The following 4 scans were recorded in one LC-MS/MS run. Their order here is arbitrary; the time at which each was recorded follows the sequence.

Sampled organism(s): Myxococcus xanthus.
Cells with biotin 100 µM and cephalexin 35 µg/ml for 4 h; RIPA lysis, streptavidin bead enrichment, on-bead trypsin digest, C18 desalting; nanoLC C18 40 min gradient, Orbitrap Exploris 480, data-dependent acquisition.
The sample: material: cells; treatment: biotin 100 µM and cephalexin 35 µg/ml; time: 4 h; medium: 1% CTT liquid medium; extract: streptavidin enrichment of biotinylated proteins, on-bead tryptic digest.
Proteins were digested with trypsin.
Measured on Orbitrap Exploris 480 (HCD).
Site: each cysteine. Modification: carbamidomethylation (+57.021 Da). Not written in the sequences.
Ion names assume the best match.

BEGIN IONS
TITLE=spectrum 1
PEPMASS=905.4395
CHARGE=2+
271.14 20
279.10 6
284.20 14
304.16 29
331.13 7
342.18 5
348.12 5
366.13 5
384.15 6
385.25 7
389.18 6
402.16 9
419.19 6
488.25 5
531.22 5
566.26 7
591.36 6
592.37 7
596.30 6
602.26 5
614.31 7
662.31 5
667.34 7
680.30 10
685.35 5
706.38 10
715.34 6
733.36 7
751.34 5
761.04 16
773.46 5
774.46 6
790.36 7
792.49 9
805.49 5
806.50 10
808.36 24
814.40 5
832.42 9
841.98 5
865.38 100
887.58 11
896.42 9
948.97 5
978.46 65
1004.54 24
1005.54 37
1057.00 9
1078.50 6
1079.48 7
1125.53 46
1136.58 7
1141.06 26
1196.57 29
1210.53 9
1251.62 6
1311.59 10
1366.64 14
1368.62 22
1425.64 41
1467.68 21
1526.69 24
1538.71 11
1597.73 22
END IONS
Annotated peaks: 304.16 is y2 +ER, 419.19 is y3 +D, 566.26 is y4 +F, 680.30 is y5 +N, 751.34 is y6 +A, 808.36 is y7 +G, 865.38 is y8 +G, 978.46 is y9 +L, 1125.53 is y10 +F, 1196.57 is y11 +A, 1311.59 is y12 +D, 1368.62 is y13 +G, 1425.64 is y14 +G, 1526.69 is y15 +T, 1597.73 is y16 +A, 284.20 is b3 +VLA, 385.25 is b4 +T, 614.31 is b7 +GGD, 685.35 is b8 +A, 832.42 is b9 +F, 402.16 is y3-NH3, 790.36 is y7-H2O, 596.30 is b7-H2O, 667.34 is b8-H2O, 814.40 is b9-H2O, 896.42 is precursor-H2O 2+, 331.13 is int TGGD
Possible peptides:
#1 VLATGGDAFLGGANFDER	almost certain, 99%
Recorded at 26.2 min

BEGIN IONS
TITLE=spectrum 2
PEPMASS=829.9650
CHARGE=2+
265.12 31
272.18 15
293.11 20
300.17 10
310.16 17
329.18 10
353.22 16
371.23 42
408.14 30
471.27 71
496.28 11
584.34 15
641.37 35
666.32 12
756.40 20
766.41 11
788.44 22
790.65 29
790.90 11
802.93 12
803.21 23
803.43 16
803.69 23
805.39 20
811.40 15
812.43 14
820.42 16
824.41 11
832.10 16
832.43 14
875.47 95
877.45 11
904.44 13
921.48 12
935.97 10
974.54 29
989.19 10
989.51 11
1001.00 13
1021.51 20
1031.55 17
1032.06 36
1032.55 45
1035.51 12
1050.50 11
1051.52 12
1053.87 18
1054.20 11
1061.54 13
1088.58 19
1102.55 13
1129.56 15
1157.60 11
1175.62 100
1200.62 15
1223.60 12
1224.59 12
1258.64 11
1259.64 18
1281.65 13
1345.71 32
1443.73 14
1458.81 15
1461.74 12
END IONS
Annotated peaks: 471.27 is y5, 584.34 is y6 +L, 641.37 is y7 +G, 788.44 is y8 +F, 875.47 is y9 +S, 974.54 is y10 +V, 1088.58 is y11 +N, 1175.62 is y12 +S, 1345.71 is y14 +GI, 1458.81 is y15 +L, 371.23 is b4, 1157.60 is y12-H2O, 353.22 is b4-H2O
Possible peptides:
#1 TVLGISNVSFGLPAAGR	almost certain, 99%
Recorded at 31.5 min

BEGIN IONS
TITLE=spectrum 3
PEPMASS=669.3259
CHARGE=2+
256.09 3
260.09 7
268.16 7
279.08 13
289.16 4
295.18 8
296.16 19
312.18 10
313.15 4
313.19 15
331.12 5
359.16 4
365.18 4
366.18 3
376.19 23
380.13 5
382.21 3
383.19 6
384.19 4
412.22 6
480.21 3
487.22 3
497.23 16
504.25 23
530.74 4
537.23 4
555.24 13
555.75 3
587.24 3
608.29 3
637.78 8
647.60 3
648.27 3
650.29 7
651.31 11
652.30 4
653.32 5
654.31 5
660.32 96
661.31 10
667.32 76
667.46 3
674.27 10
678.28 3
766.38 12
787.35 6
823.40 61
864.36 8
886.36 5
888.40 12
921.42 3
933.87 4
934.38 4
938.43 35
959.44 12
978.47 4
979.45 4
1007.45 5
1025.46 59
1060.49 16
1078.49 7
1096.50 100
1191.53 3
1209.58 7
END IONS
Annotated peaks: 289.16 is y2 +NR, 376.19 is y3 +S, 504.25 is y4 +Q, 667.32 is y5 +Y, 766.38 is y6 +V, 823.40 is y7 +G, 938.43 is y8 +D, 1025.46 is y9 +S, 1096.50 is y10 +A, 1209.58 is y11 +L, 313.19 is b3 +QLA, 487.22 is y4-NH3, 650.29 is y5-NH3, 1007.45 is y9-H2O, 1078.49 is y10-H2O, 295.18 is b3-H2O, 296.16 is b3-NH3, 382.21 is b4-H2O, 383.19 is b4-NH3, 497.23 is b5-H2O, 555.24 is b6-NH3, 653.32 is b7-H2O, 654.31 is b7-NH3, 660.32 is precursor-H2O 2+, 260.09 is int SDG, 331.12 is int ASDG, 359.16 is int SDGV
Possible peptides:
#1 QLASDGVYQSNR	almost certain, 99%
Recorded at 11.5 min

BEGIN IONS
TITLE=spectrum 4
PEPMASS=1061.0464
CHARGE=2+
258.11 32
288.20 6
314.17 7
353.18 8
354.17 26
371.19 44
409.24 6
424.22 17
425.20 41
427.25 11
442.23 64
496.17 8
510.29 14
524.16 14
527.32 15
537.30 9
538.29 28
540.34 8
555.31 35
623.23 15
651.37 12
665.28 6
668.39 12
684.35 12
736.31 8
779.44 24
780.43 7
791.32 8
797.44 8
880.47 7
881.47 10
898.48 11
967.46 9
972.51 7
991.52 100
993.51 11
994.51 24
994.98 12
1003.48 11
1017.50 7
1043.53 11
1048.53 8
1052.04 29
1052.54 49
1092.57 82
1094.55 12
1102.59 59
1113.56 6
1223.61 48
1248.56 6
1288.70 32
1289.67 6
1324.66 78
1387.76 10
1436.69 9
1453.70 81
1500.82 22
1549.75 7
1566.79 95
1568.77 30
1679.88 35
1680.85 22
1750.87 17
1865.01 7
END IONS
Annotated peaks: 288.20 is y2 +IR, 779.44 is y6, 991.52 is y8 +PD, 1092.57 is y9 +T, 1223.61 is y10 +M, 1324.66 is y11 +T, 1453.70 is y12 +E, 1566.79 is y13 +L, 1679.88 is y14 +I, 258.11 is b2 +QE, 371.19 is b3 +L, 442.23 is b4 +A, 555.31 is b5 +I, 797.44 is b7 +LE, 1549.75 is y13-NH3, 353.18 is b3-H2O, 354.17 is b3-NH3, 424.22 is b4-H2O, 425.20 is b4-NH3, 537.30 is b5-H2O, 538.29 is b5-NH3, 651.37 is b6-NH3, 881.47 is b8-NH3, 527.32 is a5, 1052.04 is precursor-H2O 2+, 1052.54 is precursor-NH3 2+, 314.17 is int ELA, 427.25 is int ELAI
Possible peptides:
#1 QELAILETMTPDTYQVIR	almost certain, 99%
Recorded at 34.0 min